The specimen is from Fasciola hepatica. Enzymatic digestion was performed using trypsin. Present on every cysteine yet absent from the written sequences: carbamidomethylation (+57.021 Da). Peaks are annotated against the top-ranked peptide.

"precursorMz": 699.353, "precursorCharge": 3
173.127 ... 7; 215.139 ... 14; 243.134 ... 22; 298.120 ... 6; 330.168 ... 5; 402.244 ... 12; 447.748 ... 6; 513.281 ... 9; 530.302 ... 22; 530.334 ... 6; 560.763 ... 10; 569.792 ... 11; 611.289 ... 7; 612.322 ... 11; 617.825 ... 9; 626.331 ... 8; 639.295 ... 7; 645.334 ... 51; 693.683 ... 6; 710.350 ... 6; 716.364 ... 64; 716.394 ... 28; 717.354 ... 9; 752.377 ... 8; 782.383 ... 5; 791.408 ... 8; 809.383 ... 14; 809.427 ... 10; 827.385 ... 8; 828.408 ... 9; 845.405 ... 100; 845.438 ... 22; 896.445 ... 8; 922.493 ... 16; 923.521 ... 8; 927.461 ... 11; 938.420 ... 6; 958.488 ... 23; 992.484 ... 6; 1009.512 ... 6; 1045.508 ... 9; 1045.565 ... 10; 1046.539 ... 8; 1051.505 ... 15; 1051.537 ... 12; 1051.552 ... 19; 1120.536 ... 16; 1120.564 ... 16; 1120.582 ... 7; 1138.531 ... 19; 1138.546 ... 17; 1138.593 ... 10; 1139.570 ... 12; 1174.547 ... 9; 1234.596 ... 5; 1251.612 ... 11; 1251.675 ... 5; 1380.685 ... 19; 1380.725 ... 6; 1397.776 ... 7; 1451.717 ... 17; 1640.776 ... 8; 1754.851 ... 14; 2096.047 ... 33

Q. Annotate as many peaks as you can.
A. y3 at 402.24, y4 at 530.30, y5 at 645.33, y6 at 716.36, y7 at 845.41, y8 at 958.49, y9 at 1045.51, y10 at 1174.55, y15 at 1754.85, y16^2+ at 927.46, b2 at 243.13, b5 at 639.30, b6 at 752.38, b7 at 809.38, b8 at 922.49, b9 at 1051.54, b10 at 1138.55, b10^2+ at 569.79, b11^2+ at 626.33, b12 at 1380.69, b13 at 1451.72, y4-17 at 513.28, y7-18 at 827.39, b10-18 at 1120.54, b13-18^2+ at 717.35, a2 at 215.14, p-17^3+ at 693.68, p at 2096.05, internal LES at 330.17

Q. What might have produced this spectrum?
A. {"LEVCHLGLESLEADQNLR": "99%"}

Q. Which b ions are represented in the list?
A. b2, b5, b6, b7, b8, b9, b10, b11, b12 and b13.

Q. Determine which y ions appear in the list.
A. y3, y4, y5, y6, y7, y8, y9, y10, y15 and y16.